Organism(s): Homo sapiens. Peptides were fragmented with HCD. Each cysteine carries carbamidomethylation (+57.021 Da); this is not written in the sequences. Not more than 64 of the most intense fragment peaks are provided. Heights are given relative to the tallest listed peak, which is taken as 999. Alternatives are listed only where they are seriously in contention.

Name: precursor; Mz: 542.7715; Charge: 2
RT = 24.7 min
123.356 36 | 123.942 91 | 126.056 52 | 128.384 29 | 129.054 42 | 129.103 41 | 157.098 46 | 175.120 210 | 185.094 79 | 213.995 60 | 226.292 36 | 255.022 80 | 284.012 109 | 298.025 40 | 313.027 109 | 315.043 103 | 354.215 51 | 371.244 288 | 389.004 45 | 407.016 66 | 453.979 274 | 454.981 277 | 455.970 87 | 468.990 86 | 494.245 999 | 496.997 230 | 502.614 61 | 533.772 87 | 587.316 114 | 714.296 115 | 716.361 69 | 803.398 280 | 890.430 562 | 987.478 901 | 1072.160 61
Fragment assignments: y9^2 = 494.245, y9 = 987.478, y8 = 890.430, y3 = 371.244, y7 = 803.398, y1 = 175.120, b7 = 714.296, y5 = 587.316, precursor-H2O^2 = 533.772, internal PS = 185.094, y6 = 716.361, y3-NH3 = 354.215, internal PS-CO = 157.098
Rank 1: PPSSESEPVR, confident, 99%
Elemental formula: C45H73N13O18; Mass error: +8.1 ppm; Matched intensity: 65%; Backbone bonds with an ion: 7 of 9; Organism: Homo sapiens